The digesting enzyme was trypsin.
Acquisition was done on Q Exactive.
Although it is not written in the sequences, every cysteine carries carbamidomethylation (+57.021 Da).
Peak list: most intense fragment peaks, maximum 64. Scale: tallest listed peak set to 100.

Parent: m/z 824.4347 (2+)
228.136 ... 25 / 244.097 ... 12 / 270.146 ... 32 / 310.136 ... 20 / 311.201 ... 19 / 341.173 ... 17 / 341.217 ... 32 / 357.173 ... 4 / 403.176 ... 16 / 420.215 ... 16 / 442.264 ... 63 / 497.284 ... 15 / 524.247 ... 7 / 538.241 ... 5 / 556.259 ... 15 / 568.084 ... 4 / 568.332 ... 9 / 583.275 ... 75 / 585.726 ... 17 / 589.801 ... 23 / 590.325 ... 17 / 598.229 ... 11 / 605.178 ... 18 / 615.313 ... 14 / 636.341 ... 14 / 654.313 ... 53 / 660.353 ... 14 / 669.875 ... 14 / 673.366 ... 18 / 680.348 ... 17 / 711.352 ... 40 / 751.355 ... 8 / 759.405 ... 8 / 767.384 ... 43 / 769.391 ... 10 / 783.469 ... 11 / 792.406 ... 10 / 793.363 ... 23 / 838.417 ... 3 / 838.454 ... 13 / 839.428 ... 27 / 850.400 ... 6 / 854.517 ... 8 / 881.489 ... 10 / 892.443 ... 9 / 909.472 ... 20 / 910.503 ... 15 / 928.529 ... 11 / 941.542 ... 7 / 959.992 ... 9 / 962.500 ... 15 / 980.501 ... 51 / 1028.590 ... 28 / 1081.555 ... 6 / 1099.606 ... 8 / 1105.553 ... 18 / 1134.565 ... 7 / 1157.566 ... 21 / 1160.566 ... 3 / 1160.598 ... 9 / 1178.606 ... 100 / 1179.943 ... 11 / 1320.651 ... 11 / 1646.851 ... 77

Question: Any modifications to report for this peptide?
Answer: No.

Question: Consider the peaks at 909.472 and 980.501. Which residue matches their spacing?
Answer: The observed gap, 71.029, agrees with the residue mass of alanine (A), 71.037.

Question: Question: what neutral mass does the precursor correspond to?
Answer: 1646.855 Da [(m/z − 1.00728) × 2].

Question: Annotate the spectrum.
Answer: 420.215 [y4], 583.275 [y5 +Y], 654.313 [y6 +A], 767.384 [y7 +L], 838.417 [y8 +A], 909.472 [y9 +A], 980.501 [y10 +A], 1081.555 [y11 +T], 1178.606 [y12 +P], 589.801 [y12++], 711.352 [y14++ +NE], 341.217 [b3 +IIN], 881.489 [b9], 403.176 [y4-NH3], 892.443 [y9-NH3], 962.500 [y10-H2O], 1160.598 [y12-H2O], 228.136 [int IN], 270.146 [int PTA]

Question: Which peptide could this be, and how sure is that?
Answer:
  IINEPTAAALAYGTDK, probability 99%

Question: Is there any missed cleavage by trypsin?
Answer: None were missed.